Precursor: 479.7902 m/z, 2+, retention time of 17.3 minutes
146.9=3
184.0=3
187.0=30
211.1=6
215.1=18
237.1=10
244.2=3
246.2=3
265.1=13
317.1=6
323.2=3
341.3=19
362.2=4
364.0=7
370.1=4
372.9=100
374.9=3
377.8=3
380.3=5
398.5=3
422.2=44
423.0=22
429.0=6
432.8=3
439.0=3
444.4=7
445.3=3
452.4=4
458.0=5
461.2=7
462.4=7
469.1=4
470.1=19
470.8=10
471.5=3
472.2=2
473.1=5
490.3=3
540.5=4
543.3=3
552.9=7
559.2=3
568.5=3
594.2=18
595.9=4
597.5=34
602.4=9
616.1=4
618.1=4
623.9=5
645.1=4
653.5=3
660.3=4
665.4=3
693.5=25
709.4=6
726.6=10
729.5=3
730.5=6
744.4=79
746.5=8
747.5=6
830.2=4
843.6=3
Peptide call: TLFGAKPPK [secure]
Mods: none
Chemical formula: C46H75N11O11
Calculated monoisotopic mass: 957.5648 Da
Intensity explained: 47%
Precursor neutral mass: 957.566 Da
Fragment assignments: 187.0 = a2, 215.1 = b2, 244.2 = y2, 323.2 = y3-H2O, 341.3 = y3, 362.2 = b3, 372.9 = y7^2, 452.4 = y4-NH3, 470.8 = parent-H2O^2, 490.3 = b5, 540.5 = y5, 597.5 = y6, 744.4 = y7

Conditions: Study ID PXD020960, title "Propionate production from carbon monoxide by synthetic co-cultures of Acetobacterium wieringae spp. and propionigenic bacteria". Species listed for the study: Acetobacterium wieringae and Anaerotignum neopropionicum DSM 3847. Conditions of this sample: strain: Acetobacterium wieringae strain JM + Anaerotignum neopropionicum DSM 3847; material: cell pellet; treatment: carbon monoxide with 20 mM acetate; medium: basal medium with 1 mM formate, 0.1 g/L yeast extract, 20 mM acetate, CO/N2/CO2 (50:30:20) headspace; time: day 4; extract: SDS lysate, in-gel trypsin digest; fraction: gel slice 1. Proteins were cut into peptides with trypsin. Instrument: LTQ Orbitrap (fragmentation by CID). Low-resolution MS/MS; allow 0.5 m/z on fragment masses.